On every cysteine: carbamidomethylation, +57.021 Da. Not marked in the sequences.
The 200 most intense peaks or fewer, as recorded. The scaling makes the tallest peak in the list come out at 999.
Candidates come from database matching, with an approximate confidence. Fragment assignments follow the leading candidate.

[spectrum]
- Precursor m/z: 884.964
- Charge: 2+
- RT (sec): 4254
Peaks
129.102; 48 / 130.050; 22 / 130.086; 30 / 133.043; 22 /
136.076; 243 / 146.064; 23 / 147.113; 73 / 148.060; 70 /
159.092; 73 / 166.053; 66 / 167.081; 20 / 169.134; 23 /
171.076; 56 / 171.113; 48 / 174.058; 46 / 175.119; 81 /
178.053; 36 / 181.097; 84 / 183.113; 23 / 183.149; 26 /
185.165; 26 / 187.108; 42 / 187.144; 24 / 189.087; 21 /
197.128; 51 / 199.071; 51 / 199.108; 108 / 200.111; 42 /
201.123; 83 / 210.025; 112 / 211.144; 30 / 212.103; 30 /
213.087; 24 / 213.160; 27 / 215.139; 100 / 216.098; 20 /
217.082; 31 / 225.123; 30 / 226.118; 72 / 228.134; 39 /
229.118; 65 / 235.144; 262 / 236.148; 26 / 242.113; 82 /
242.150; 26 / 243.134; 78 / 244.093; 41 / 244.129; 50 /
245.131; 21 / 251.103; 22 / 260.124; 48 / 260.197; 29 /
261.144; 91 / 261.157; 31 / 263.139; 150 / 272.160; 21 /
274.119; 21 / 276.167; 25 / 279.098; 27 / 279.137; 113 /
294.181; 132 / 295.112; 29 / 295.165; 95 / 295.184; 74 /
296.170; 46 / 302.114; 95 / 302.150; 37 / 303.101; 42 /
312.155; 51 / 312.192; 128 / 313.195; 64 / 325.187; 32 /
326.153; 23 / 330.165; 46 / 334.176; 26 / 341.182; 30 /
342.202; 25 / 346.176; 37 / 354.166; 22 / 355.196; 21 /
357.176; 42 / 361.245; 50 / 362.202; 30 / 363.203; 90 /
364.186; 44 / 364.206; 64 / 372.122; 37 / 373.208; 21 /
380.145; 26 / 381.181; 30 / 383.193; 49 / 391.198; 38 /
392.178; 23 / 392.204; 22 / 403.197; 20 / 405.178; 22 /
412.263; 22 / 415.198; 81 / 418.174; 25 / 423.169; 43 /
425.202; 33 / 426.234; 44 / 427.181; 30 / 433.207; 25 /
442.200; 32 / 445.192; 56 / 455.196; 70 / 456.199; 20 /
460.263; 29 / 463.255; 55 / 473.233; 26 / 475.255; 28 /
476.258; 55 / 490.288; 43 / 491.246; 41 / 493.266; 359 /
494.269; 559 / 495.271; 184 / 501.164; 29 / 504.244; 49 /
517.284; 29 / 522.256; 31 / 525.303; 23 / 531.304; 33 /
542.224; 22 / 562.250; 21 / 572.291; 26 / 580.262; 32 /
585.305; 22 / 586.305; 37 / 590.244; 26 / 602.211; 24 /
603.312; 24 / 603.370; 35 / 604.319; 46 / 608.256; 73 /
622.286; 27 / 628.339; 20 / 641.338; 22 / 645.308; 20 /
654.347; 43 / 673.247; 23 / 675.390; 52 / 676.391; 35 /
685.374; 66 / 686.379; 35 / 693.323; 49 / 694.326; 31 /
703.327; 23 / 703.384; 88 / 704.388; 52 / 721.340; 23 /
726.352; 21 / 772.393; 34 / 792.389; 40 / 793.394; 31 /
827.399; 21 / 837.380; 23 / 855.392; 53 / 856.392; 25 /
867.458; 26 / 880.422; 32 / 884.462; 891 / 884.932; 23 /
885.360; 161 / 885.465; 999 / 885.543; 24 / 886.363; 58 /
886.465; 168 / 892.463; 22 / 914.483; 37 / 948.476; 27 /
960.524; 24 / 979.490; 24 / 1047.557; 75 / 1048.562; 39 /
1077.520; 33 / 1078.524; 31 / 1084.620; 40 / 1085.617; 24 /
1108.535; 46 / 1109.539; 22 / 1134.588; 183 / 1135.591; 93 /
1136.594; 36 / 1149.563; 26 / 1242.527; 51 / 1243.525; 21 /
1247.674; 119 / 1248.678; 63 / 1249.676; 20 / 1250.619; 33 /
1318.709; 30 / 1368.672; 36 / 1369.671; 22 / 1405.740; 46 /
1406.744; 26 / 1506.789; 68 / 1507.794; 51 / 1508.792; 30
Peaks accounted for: y_1 (147.113); y_2 (260.197); y_3 (361.245); y_4 (490.288); y_5 (603.370); y_8 (960.524); y_9 (1047.557); y_10 (1134.588); y_11 (1247.674); y_12 (1318.709); y_13 (1405.740); y_14 (1506.789); b_2 (263.139); b_3 (364.186); b_5 (522.256); y_1-18 (129.102); y_1-17 (130.086); b_3-18 (346.176); b_4-18 (433.207); b_5-18 (504.244); a_2 (235.144); TSA-18 internal (242.113); TSA internal (260.124); SAL internal (272.160); TSAL internal (373.208); SDEL internal (445.192); Imm-Y (136.076); a_2 M+1 (236.148); y_9 M+1 (1048.562); y_10 M+1 (1135.591); y_10 M+2 (1136.594); y_11 M+1 (1248.678); y_11 M+2 (1249.676); y_13 M+1 (1406.744); y_14 M+1 (1507.794); y_14 M+2 (1508.792)
Sequence: YVTSALSSDELLETIK (prob. 0.99)
Mods: none
Chemical formula: C78H129N17O29
Share of listed intensity explained: 19%
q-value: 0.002
From protein: Copper transport protein ATOX1 (PLOB_00018420, A0ABN8RBJ4)
Position in protein: 33-48
Neutral mass: 1767.913 Da

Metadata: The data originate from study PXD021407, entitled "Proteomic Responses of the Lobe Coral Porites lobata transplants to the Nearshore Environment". The sample was taken from Porites lobata. Sample details: material: coral fragment; extract: host S9 post-mitochondrial protein fraction, tryptic digest. Proteolysis was carried out with trypsin. Acquisition details: instrument Q Exactive, fragmentation HCD.